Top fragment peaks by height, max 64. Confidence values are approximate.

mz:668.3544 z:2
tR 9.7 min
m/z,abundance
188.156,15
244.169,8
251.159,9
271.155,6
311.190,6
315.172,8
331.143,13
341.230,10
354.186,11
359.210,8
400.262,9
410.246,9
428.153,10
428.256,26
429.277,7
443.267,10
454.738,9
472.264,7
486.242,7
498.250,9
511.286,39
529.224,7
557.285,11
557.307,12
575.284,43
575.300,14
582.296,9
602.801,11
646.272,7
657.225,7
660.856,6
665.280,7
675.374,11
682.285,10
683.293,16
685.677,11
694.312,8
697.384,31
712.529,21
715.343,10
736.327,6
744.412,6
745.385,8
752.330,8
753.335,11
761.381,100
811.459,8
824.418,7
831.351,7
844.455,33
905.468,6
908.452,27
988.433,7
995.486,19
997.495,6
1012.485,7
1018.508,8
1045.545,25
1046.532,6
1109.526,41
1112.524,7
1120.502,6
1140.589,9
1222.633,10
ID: ILNSFSVM(ox)PSPK
Confidence: almost certain, 99%
Other possibilities: none in contention
PTMs: oxidation on M8
Chemical formula: C60H98N14O18S
Theoretical neutral mass: 1334.6904 Da
Error: +2.9 ppm
Share of listed intensity explained: 47%
Cleavages seen: 8 of 11
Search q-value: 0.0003
Measured neutral mass: 1334.694 Da
Annotated peaks: 244.169 = y2, 410.246 = b4-H2O, 428.256 = b4, 454.738 = y8^2, 498.250 = y9^2, 511.286 = y5-CH4SO, 557.285 = y5-H2O, 557.307 = b5-H2O, 575.284 = y5, 602.801 = y11-H2O^2, 761.381 = y7, 844.455 = y8-CH4SO, 908.452 = b8, 995.486 = y9, 1109.526 = y10, 1222.633 = y11

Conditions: Cleavage enzyme: trypsin.